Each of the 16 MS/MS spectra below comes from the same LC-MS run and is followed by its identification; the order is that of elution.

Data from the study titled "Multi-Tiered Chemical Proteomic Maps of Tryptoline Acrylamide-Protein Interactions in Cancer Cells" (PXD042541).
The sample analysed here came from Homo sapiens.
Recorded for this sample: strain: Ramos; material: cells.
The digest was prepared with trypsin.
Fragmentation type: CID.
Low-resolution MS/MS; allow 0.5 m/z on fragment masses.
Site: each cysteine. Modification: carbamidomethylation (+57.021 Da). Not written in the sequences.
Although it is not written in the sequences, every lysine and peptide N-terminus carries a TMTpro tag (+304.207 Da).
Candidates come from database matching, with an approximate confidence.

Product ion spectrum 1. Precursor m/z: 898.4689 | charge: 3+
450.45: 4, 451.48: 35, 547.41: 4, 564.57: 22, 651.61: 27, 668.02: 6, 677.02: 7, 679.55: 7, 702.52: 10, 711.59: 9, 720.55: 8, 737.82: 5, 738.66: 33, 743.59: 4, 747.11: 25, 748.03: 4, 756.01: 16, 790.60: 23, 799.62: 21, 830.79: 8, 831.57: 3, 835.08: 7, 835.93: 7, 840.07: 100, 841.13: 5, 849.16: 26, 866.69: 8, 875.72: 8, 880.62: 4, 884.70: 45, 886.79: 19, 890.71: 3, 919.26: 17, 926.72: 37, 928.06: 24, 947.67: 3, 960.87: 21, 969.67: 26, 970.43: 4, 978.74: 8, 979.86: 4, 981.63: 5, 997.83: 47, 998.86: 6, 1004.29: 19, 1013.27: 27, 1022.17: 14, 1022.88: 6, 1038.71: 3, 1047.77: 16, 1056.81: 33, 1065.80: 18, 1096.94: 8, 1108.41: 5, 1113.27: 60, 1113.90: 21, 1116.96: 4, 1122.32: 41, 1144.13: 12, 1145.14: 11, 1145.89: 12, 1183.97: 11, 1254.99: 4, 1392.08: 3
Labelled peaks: y1 at 451.48; y2 at 564.57; y3 at 651.61; y4 at 738.66; y6 at 926.72; y7 at 997.83; y8 at 1096.94; y9 at 1183.97; y10 at 1254.99; b11(2+) at 677.02; b13(2+) at 756.01; b14(2+) at 799.62; b15(2+) at 849.16; b16(2+) at 884.70; b17(2+) at 928.06; b18(2+) at 978.74; b19(2+) at 1022.17; b20(2+) at 1065.80; b21(2+) at 1122.32; b11-18(2+) at 668.02; b12-18(2+) at 711.59; b13-18(2+) at 747.11; b14-18(2+) at 790.60; b15-18(2+) at 840.07; b16-18(2+) at 875.72; b17-18(2+) at 919.26; b18-18(2+) at 969.67; b19-18(2+) at 1013.27; b20-18(2+) at 1056.81; b21-18(2+) at 1113.27; b12(2+) or y4-18 at 720.55; y7 isotope at 998.86
Peptide: EATHSSGFSGSSASVASTSSIK (0.99)
Chemical formula: C101[13C]14H187N27[15N]4O42
Error: +1.8 ppm
Bonds covered: 11 of 21

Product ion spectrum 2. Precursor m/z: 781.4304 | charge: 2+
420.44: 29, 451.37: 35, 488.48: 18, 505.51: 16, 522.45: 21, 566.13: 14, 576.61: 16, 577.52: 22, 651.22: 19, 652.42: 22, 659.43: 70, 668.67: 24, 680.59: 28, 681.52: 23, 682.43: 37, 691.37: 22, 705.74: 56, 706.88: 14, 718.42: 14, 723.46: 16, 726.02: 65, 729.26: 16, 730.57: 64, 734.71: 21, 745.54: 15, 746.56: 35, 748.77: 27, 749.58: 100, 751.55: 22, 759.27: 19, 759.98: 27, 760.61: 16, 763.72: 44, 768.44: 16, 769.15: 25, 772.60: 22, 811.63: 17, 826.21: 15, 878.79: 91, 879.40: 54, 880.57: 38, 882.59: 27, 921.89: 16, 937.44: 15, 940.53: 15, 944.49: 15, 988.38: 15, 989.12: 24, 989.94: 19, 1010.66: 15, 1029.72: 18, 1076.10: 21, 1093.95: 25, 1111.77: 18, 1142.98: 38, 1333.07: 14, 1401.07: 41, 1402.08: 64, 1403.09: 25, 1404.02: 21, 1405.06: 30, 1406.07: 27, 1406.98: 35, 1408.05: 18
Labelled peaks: y1 at 451.37; y2 at 522.45; y3 at 682.43; y4 at 811.63; y5 at 882.59; y6 at 1029.72; y7 at 1142.98; b1 at 420.44; b3 at 680.59; b4 at 751.55; b7 at 1111.77; a3 at 652.42; a2 or y2-17 at 505.51; prec-18(2+) at 772.60
Peptide: DLFAECAK (0.99)
Chemical formula: C57[13C]14H114N12[15N]4O20S
Error: -0.3 ppm
Bonds covered: 7 of 7

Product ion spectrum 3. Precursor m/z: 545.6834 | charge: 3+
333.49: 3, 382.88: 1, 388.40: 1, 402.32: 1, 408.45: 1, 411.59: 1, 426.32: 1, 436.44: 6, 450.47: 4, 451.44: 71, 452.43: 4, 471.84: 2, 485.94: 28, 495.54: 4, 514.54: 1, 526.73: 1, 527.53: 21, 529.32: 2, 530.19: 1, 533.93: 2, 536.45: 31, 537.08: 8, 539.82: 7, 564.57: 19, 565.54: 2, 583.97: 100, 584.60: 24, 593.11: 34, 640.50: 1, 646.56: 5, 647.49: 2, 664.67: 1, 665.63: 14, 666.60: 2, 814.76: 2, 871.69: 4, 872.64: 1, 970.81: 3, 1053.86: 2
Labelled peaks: y1 at 451.44; y2 at 564.57; y3 at 665.63; y3(2+) at 333.49; y7(2+) at 495.54; b3 at 646.56; b6 at 871.69; b6(2+) at 436.44; b7 at 970.81; b7(2+) at 485.94; b8(2+) at 536.45; b9(2+) at 593.11; b8-18 at 1053.86; b8-18(2+) at 527.53; b9-18(2+) at 583.97; prec-18(3+) at 539.82; y1 isotope at 452.43; y2 isotope at 565.54; b3 isotope at 647.49; y3 isotope at 666.60; b6 isotope at 872.64
Peptide: EVLPAGVTIK (0.99)
Chemical formula: C63[13C]14H133N13[15N]4O20
Error: +1.2 ppm
Bonds covered: 5 of 9

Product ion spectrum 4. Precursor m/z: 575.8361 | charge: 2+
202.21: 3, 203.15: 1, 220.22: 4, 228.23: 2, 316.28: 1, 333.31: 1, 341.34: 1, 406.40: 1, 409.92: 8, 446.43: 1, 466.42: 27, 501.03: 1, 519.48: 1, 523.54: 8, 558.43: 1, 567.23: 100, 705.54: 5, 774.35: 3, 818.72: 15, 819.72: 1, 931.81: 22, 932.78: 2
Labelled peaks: y2 at 220.22; y3 at 333.31; b1 at 406.40; b2 at 519.48; b4 at 705.54; b5 at 818.72; b6 at 931.81; y2-18 at 202.21; prec-18(2+) at 567.23; b5 isotope at 819.72; b6 isotope at 932.78
Peptide: TLGELLNS (0.99)
Chemical formula: C44[13C]7H88N10[15N]2O17
Error: +0.9 ppm
Bonds covered: 5 of 7

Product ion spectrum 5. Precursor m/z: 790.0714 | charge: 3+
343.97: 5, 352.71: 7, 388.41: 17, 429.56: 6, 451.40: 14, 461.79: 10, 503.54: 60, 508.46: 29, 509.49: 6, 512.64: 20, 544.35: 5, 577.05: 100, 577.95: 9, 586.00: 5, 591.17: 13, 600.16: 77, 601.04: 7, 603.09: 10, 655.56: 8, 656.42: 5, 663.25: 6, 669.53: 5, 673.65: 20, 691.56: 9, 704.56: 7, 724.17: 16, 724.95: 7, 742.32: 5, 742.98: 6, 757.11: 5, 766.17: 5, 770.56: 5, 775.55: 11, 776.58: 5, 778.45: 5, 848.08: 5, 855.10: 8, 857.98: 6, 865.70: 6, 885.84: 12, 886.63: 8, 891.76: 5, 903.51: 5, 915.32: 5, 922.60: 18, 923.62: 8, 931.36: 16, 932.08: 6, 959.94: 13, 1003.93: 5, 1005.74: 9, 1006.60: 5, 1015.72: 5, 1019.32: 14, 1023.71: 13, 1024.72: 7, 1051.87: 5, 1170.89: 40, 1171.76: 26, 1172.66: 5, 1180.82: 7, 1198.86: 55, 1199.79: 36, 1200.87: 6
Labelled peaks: y1 at 451.40; y2 at 508.46; y3 at 655.56; y4 at 770.56; y8 at 1198.86; y8(2+) at 600.16; y9(2+) at 673.65; y10(2+) at 724.17; b5 at 704.56; b6 at 775.55; b6(2+) at 388.41; b7 at 922.60; b8 at 1023.71; b8(2+) at 512.64; b9 at 1170.89; b9(2+) at 586.00; b15(2+) at 931.36; y8-18(2+) at 591.17; b8-18 at 1005.74; b8-18(2+) at 503.54; b9-18(2+) at 577.05; y2 isotope at 509.49; y3 isotope at 656.42; b6 isotope at 776.58; b7 isotope at 923.62; b8-18 isotope at 1006.60; b8 isotope at 1024.72; b9 isotope at 1171.76; y8 isotope at 1199.79
Peptide: GSPSAAFTFPDTDDFGK (0.99)
Chemical formula: C95[13C]14H160N20[15N]4O34
Error: +1.8 ppm
Bonds covered: 9 of 16

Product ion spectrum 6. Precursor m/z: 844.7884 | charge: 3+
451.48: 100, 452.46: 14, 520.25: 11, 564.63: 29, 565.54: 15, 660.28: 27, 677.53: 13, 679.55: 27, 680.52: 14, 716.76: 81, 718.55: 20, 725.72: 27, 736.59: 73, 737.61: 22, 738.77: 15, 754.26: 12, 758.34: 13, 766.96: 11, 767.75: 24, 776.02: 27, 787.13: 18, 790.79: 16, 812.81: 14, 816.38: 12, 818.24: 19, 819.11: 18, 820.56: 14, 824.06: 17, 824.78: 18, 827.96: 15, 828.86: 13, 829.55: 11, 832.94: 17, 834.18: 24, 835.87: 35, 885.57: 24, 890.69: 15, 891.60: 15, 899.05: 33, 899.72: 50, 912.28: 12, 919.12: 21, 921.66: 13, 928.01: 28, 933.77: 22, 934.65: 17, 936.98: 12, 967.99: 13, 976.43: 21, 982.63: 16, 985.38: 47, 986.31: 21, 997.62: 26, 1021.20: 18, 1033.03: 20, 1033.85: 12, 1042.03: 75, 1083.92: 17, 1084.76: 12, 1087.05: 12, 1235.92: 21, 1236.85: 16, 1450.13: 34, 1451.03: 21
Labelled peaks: y1 at 451.48; y2 at 564.63; y3 at 679.55; y4 at 736.59; y5 at 835.87; y6 at 982.63; y7 at 1083.92; b6 at 933.77; b9 at 1235.92; b11 at 1450.13; b11(2+) at 725.72; b12(2+) at 776.02; b14(2+) at 899.05; b16(2+) at 985.38; y4-18 at 718.55; b10-18(2+) at 660.28; b11-18(2+) at 716.76; y1 isotope at 452.46; y2 isotope at 565.54; y3 isotope at 680.52; y4 isotope at 737.61; y7 isotope at 1084.76; b9 isotope at 1236.85; b11 isotope at 1451.03
Peptide: EELGTVNGMTITM[Oxidation]VGDLK (0.99)
Chemical formula: C96[13C]14H188N22[15N]4O36S2
Error: -1.5 ppm
Bonds covered: 9 of 17

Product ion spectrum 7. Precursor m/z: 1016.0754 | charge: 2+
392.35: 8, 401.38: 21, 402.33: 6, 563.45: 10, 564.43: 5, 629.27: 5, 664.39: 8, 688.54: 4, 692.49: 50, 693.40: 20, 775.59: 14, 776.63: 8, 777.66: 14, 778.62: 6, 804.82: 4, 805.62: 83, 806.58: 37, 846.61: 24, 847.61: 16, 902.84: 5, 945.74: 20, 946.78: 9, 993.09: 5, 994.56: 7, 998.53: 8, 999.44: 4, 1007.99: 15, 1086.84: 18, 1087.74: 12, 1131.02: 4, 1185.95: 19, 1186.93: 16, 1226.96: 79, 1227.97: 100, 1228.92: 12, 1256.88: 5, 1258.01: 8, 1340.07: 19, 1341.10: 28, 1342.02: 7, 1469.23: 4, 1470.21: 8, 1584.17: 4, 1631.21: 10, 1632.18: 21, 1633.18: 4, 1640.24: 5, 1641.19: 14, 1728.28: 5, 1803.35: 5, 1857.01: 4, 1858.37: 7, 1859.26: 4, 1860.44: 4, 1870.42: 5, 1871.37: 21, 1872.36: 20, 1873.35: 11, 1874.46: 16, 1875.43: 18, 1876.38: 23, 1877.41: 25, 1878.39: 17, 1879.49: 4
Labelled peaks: y3 at 401.38; y6 at 688.54; y7 at 775.59; y8 at 846.61; y9 at 945.74; y12 at 1226.96; y13 at 1340.07; y16 at 1640.24; b1 at 392.35; b3 at 563.45; b4 at 692.49; b5 at 805.62; b6 at 902.84; b8 at 1086.84; b9 at 1185.95; b10 at 1256.88; a4 at 664.39; a5 at 777.66; y3 isotope at 402.33; b3 isotope at 564.43; b4 isotope at 693.40; y7 isotope at 776.63; b5 isotope at 806.58; y8 isotope at 847.61; y9 isotope at 946.78; b8 isotope at 1087.74; b9 isotope at 1186.93
Peptide: SGNELPLAVASTADLIR (0.99)
Chemical formula: C82[13C]7H152N22[15N]2O29
Error: +1.5 ppm
Bonds covered: 10 of 16

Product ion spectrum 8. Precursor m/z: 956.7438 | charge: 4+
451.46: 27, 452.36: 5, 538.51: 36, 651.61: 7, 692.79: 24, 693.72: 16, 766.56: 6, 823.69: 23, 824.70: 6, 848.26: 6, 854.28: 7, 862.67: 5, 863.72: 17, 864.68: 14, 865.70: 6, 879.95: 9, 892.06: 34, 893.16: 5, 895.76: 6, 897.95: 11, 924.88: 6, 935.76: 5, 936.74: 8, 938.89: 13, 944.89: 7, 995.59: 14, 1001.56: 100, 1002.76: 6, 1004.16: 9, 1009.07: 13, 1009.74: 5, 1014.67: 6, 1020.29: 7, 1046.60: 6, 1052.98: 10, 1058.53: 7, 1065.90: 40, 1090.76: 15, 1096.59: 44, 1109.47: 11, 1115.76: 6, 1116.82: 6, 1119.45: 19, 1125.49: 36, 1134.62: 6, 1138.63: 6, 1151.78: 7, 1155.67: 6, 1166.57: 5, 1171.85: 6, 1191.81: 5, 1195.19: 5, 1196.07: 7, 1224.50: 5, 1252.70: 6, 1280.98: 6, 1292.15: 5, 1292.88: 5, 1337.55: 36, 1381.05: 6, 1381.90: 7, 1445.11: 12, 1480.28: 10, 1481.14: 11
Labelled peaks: y1 at 451.46; y2 at 538.51; y3 at 651.61; y4 at 766.56; y5 at 823.69; y6 at 936.74; y8 at 1151.78; y13(2+) at 848.26; b15(2+) at 1009.07; b16(2+) at 1065.90; b17(2+) at 1109.47; b20(2+) at 1280.98; b21(2+) at 1337.55; b22(2+) at 1381.05; b23(2+) at 1445.11; y1 isotope at 452.36; y5 isotope at 824.70
Peptide: AMEQINSCTALQHLDLSDNNISQIGDLSK (0.99)
Chemical formula: C148[13C]14H269N41[15N]4O56S2
Error: +2.2 ppm
Bonds covered: 12 of 28

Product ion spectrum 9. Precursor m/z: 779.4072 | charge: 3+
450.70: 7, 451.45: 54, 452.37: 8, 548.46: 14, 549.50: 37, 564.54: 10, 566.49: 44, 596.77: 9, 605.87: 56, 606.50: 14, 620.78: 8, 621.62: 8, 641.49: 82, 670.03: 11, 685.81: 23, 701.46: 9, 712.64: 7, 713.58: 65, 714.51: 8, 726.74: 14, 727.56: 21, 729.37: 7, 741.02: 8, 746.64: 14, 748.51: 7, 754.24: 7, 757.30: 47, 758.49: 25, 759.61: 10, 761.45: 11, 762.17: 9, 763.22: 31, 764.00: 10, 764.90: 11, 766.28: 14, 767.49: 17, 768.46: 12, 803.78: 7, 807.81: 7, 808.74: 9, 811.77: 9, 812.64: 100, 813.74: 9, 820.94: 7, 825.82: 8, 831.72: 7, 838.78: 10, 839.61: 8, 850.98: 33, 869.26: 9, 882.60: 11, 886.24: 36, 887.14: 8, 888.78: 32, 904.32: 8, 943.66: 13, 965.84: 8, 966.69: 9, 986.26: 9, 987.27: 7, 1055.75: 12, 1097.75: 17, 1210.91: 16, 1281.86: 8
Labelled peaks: y1 at 451.45; y2 at 566.49; y3 at 713.58; y7 at 1055.75; y9(2+) at 620.78; b7 at 1097.75; b8(2+) at 605.87; b9 at 1281.86; b9(2+) at 641.49; b10(2+) at 670.03; b11(2+) at 727.56; b13(2+) at 812.64; b14(2+) at 886.24; b15(2+) at 943.66; y2-18 at 548.46; b13-18(2+) at 803.78; y2-17 or b7(2+) at 549.50; y1 isotope at 452.37; y3 isotope at 714.51
Peptide: YGAWDEALAGDVAFDK (0.90)
Chemical formula: C95[13C]14H160N20[15N]4O32
Error: +0.7 ppm
Bonds covered: 8 of 15

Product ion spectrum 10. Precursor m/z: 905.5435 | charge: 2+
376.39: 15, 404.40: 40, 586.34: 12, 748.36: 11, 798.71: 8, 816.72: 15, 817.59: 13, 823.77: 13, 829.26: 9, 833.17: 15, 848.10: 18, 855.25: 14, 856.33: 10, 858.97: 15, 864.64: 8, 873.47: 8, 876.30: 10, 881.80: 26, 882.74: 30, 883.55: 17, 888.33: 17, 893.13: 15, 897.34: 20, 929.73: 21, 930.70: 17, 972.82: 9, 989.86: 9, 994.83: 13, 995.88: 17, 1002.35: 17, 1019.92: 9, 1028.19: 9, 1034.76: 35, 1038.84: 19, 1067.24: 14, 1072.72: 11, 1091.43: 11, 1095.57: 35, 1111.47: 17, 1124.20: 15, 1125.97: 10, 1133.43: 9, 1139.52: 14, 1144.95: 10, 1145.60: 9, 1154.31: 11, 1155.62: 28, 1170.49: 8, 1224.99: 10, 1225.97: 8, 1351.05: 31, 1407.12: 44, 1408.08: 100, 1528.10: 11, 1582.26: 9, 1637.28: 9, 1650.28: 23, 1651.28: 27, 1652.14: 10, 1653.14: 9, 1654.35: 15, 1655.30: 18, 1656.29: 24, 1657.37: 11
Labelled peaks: y5 at 586.34; y8 at 881.80; y9 at 994.83; y13 at 1407.12; b1 at 404.40; b5 at 816.72; b6 at 929.73; b8 at 1125.97; b9 at 1224.99; y8-17 at 864.64; b5-18 at 798.71; a1 at 376.39; b9 isotope at 1225.97
Peptide: VGPEELPVVGQLLR (0.90)
Chemical formula: C76[13C]7H141N19[15N]2O23
Error: +2.2 ppm
Bonds covered: 5 of 13

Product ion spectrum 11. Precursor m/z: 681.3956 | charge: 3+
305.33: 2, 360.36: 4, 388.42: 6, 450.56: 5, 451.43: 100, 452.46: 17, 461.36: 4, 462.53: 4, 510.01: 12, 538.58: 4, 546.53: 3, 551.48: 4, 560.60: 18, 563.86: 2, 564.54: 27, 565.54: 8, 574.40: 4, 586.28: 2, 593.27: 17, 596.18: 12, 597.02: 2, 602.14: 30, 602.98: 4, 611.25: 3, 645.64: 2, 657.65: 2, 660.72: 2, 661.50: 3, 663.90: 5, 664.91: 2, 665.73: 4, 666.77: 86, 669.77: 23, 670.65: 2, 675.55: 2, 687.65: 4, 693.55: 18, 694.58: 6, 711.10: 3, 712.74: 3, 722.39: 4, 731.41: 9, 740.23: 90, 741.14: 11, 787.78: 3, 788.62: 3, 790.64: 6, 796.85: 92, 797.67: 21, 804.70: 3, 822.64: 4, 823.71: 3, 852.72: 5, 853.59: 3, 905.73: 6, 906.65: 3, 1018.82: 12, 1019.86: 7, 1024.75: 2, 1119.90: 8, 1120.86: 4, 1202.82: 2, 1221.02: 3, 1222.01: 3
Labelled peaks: y1 at 451.43; y2 at 564.54; y3 at 693.55; y4 at 822.64; y6 at 1024.75; b5 at 790.64; b7 at 1018.82; b7(2+) at 510.01; b8 at 1119.90; b9 at 1221.02; b11(2+) at 740.23; b12(2+) at 796.85; y2-18 at 546.53; b9-18(2+) at 602.14; b10-18(2+) at 666.77; b3 or b8(2+) at 560.60; y1 isotope at 452.46; y2 isotope at 565.54; y3 isotope at 694.58; y4 isotope at 823.71; b7 isotope at 1019.86; b8 isotope at 1120.86; b9 isotope at 1222.01
Peptide: LAAMVDITTEELK (0.99)
Chemical formula: C78[13C]14H158N16[15N]4O28S
Error: +1.1 ppm
Bonds covered: 7 of 12

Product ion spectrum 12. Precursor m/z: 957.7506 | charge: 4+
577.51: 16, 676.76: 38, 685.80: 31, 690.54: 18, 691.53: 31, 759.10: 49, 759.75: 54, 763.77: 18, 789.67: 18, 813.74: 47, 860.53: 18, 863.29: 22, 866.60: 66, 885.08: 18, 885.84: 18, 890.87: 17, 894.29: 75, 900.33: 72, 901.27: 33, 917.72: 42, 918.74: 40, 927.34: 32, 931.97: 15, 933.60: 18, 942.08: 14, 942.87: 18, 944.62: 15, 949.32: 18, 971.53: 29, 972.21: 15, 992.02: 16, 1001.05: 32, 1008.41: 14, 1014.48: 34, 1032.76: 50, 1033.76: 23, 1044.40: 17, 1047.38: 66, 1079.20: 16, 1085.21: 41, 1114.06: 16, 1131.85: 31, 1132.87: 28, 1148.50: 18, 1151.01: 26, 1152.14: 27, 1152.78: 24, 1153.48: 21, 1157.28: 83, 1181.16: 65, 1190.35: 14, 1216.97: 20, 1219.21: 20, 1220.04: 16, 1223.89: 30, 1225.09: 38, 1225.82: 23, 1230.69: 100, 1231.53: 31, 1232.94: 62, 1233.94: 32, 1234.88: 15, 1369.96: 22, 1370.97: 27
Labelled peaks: y5 at 577.51; y6 at 690.54; y7 at 789.67; y8 at 917.72; y9 at 1032.76; y10 at 1131.85; y11 at 1232.94; y12 at 1369.96; y12(2+) at 685.80; y14(2+) at 763.77; b4 at 691.53; b12(2+) at 759.10; b17(2+) at 1044.40; b22(3+) at 866.60; b25(3+) at 971.53; y9 isotope at 1033.76; y10 isotope at 1132.87; y11 isotope at 1233.94
Peptide: GTLDALLAGERDPWTVSSEGVHTVDQVLSEVSR (0.90)
Chemical formula: C159[13C]7H268N44[15N]2O57
Error: +1.9 ppm
Bonds covered: 12 of 32

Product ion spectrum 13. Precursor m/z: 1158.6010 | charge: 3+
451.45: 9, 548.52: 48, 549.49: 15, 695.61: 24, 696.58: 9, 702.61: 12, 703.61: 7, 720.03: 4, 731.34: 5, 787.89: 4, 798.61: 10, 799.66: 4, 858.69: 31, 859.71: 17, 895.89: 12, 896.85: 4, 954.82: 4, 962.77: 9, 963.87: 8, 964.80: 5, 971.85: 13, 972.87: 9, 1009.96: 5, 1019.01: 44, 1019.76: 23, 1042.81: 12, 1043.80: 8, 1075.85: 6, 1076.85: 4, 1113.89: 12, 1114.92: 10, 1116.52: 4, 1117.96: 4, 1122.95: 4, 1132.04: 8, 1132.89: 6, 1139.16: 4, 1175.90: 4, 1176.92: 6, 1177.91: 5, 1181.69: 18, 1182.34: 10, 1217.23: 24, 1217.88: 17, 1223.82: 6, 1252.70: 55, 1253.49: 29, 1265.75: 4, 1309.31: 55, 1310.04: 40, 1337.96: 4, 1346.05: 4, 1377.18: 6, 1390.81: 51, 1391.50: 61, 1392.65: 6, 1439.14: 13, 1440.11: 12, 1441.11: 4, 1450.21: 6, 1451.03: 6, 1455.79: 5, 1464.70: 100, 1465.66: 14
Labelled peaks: y1 at 451.45; y2 at 548.52; y3 at 695.61; y4 at 858.69; y5 at 971.85; y6 at 1042.81; y7 at 1113.89; y10 at 1439.14; y10(2+) at 720.03; y20(2+) at 1310.04; b5 at 798.61; b14(2+) at 895.89; y2 isotope at 549.49; y3 isotope at 696.58; b5 isotope at 799.66; y4 isotope at 859.71; y5 isotope at 972.87; y6 isotope at 1043.80; y7 isotope at 1114.92; y10 isotope at 1440.11
Peptide: HLGADGVYLDDLTDMDPEVAALYFPK (0.98)
Chemical formula: C146[13C]14H243N31[15N]4O48S
Error: +2.6 ppm
Bonds covered: 11 of 25

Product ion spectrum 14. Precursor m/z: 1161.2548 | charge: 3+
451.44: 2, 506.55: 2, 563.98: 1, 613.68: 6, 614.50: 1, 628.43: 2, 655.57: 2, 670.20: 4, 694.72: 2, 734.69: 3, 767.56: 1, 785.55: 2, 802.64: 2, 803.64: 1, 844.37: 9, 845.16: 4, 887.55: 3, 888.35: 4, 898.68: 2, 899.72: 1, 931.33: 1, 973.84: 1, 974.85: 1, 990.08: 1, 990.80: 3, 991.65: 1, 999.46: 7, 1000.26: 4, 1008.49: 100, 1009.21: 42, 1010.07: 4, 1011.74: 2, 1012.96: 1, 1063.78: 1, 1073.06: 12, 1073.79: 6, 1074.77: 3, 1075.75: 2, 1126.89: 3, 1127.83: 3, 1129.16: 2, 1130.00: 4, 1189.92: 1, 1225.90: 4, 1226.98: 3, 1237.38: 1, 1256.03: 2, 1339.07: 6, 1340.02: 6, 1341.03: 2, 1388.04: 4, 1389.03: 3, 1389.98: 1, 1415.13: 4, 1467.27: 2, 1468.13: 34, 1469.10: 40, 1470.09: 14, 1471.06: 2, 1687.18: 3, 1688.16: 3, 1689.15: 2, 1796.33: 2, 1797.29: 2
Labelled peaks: y3 at 655.57; y4 at 802.64; y6 at 973.84; y8 at 1189.92; y10 at 1388.04; y10(2+) at 694.72; y13 at 1687.18; y13(2+) at 844.37; b6 at 1011.74; b7 at 1126.89; b8 at 1225.90; b9 at 1339.07; b9(2+) at 670.20; b10 at 1468.13; b10(2+) at 734.69; b16(2+) at 990.80; y4 isotope at 803.64; b7 isotope at 1127.83; b8 isotope at 1226.98; b9 isotope at 1340.02; y10 isotope at 1389.03; y13 isotope at 1688.16
Peptide: TDYTLLDVLEPGSSPSDPTDTGNFGFK (0.99)
Chemical formula: C143[13C]14H239N31[15N]4O53
Error: -0.2 ppm
Bonds covered: 12 of 26

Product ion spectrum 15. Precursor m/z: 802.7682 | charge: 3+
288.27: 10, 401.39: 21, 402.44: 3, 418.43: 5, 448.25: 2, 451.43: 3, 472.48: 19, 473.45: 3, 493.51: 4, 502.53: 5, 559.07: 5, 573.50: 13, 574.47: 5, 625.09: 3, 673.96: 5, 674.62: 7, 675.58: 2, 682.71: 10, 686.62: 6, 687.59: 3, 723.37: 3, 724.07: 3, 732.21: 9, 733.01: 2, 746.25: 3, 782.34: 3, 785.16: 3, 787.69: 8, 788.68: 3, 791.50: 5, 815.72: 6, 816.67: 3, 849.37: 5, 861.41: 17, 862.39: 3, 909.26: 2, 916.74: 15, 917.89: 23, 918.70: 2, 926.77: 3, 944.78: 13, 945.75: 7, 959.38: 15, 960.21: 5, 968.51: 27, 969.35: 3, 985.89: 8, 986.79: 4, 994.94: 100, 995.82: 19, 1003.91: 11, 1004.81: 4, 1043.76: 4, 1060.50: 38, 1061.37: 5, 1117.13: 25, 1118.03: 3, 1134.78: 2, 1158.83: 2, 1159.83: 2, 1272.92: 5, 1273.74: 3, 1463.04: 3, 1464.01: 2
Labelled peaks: y2 at 288.27; y3 at 401.39; y4 at 472.48; y5 at 573.50; y6 at 686.62; y7 at 815.72; y8 at 944.78; y9 at 1043.76; y10 at 1158.83; y11 at 1272.92; y13(2+) at 746.25; b1 at 418.43; b4 at 674.62; b5 at 787.69; b6 at 916.74; b8 at 1134.78; b9(2+) at 625.09; b10(2+) at 682.71; b11 at 1463.04; b11(2+) at 732.21; b13(2+) at 861.41; b14(2+) at 917.89; b16(2+) at 1003.91; b17(2+) at 1060.50; y8-18 at 926.77; b15-18(2+) or y17(2+) at 959.38; y18(2+) or b16-18(2+) at 994.94; y3 isotope at 402.44; y4 isotope at 473.45; y5 isotope at 574.47; b4 isotope at 675.58; y6 isotope at 687.59; b5 isotope at 788.68; y7 isotope at 816.67; y8 isotope at 945.75; y11 isotope at 1273.74; b11 isotope at 1464.01
Peptide: LAGQLESMNDVEELTALLR (0.99)
Chemical formula: C97[13C]7H177N25[15N]2O35S
Error: +1.3 ppm
Bonds covered: 14 of 18

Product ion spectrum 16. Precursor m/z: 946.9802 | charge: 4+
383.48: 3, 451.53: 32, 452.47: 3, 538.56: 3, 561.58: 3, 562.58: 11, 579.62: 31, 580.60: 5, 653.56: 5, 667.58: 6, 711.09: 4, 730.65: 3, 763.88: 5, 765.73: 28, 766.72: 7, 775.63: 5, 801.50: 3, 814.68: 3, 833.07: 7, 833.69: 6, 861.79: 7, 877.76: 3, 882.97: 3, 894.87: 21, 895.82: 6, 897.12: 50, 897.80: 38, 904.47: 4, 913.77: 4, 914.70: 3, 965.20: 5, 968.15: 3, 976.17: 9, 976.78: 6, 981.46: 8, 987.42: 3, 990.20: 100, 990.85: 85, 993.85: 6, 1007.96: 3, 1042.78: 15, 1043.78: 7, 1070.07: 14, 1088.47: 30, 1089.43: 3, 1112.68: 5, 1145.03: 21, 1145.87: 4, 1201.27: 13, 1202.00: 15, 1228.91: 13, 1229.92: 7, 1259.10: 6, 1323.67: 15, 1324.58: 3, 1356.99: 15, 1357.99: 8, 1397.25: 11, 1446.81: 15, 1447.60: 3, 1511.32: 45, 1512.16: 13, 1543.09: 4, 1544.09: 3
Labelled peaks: y1 at 451.53; y2 at 579.62; y3 at 765.73; y3(2+) at 383.48; y4 at 894.87; y5 at 993.85; b9(2+) at 653.56; b10(2+) at 711.09; b11(2+) at 775.63; b12(2+) at 833.07; b13(2+) at 861.79; b14(2+) at 897.12; b15(2+) at 990.20; b17(2+) at 1088.47; b18(2+) at 1145.03; b19(2+) at 1201.27; b20(2+) at 1259.10; y2-18 at 561.58; y2-17 at 562.58; y4-17 at 877.76; y5-17 at 976.78; a6 at 913.77; y1 isotope at 452.47; y2 isotope at 580.60; y3 isotope at 766.72; y4 isotope at 895.82
Peptide: TVHADLSNYDEDGAWPVLLDEFVEWQK (0.99)
Chemical formula: C161[13C]14H256N36[15N]4O53
Error: -0.0 ppm
Bonds covered: 16 of 26